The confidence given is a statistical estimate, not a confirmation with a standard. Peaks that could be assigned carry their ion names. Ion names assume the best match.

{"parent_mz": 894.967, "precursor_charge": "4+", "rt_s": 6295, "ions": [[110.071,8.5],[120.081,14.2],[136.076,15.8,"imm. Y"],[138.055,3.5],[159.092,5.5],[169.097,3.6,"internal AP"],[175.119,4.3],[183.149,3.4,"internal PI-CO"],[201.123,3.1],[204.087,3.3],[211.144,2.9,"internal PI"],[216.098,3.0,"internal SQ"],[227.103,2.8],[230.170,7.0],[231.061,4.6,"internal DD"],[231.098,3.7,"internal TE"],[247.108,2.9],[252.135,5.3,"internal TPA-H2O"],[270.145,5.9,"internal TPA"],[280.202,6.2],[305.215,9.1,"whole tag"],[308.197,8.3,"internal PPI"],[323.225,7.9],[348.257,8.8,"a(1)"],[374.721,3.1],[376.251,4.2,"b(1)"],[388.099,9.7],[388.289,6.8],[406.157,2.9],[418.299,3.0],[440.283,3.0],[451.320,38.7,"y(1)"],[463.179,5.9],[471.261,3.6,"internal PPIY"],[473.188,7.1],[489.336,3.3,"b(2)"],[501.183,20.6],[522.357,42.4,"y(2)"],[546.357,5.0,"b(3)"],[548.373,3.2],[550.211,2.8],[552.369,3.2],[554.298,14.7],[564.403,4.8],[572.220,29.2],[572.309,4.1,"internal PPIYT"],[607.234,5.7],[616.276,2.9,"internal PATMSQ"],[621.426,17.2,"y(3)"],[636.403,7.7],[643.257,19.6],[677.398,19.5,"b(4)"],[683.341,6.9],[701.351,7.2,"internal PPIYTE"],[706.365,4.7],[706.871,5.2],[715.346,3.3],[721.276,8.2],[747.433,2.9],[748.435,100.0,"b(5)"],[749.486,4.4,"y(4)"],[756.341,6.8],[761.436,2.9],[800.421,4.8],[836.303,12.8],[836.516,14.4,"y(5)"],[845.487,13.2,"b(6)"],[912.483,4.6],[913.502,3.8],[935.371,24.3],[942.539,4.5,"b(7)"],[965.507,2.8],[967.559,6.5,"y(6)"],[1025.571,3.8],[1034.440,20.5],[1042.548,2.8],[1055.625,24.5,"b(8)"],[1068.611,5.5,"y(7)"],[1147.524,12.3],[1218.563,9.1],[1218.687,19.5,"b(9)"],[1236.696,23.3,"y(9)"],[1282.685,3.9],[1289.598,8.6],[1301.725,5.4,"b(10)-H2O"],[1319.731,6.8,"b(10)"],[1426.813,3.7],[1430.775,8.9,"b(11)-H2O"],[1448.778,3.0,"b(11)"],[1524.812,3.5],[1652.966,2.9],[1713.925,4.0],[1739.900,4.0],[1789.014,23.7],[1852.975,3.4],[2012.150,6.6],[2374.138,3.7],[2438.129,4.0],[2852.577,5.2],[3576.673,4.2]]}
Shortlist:
* [TMTpro]-AIGMAPPIYTEVLEYDDGTPATMSQVAK[TMTpro] (almost certain, 99%)
Modifications: a TMTpro tag on the N-terminus and a TMTpro tag on K28 | Elemental formula: C147[13C]14H256N32[15N]4O50S2 | Theoretical neutral mass: 3575.8389 Da | Matched intensity: 51% | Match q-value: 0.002 | Protein match: Cytochrome c-1 (Cyc1, D3ZFQ8) | Location: 242-269 | Species: Rattus norvegicus | Precursor neutral mass: 3575.839 Da | Specificity: one end was not made by the enzyme | Order not fixed by the main ion series: V12-T19, P20-A21

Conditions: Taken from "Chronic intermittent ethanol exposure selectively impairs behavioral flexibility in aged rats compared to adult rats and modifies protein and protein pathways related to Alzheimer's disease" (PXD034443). The sample was prepared from Rattus norvegicus. Sample conditions: material: hippocampus; time: young adult (8 weeks old at start); tmt mix: ethanol gavage and water gavage rats; fraction: 1. Enzyme used for proteolysis: trypsin. Instrument used: Q Exactive HF.